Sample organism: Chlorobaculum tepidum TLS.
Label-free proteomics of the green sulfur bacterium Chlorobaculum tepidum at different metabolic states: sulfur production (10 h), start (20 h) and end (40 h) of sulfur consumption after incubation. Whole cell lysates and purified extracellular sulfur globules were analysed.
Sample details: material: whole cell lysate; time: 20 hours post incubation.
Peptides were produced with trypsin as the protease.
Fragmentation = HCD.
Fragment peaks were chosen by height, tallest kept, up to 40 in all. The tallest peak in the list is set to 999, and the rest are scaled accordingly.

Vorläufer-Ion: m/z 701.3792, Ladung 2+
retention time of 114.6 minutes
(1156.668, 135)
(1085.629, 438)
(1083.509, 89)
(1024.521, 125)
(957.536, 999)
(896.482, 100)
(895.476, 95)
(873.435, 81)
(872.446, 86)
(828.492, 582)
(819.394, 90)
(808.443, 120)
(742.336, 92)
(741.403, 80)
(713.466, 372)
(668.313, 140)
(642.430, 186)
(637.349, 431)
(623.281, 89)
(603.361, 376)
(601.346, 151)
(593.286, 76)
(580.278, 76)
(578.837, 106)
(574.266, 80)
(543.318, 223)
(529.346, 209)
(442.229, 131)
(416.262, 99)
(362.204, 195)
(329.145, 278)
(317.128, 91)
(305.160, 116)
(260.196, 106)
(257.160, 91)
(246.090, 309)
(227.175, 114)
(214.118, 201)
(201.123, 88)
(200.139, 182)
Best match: GGMAKEDAILAAVR (99%)
Theoretical neutral mass: 1400.7446 Da; Intensity explained: 55%; Cleavages seen: 8 of 13; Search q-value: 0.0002; Species: Chlorobaculum tepidum; Precursor neutral mass: 1400.744 Da
Annotated peaks:
416.262	y4+
529.346	y5+ +L
642.430	y6+ +I
713.466	y7+ +A
828.492	y8+ +D
957.536	y9+ +E
1085.629	y10+ +K
543.318	y10++
1156.668	y11+ +A
578.837	y11++
246.090	b3+ +GGM
317.128	b4+ +A
574.266	b6+ +KE
257.160	y2-NH3+
200.139	internal-AK
227.175	internal-IL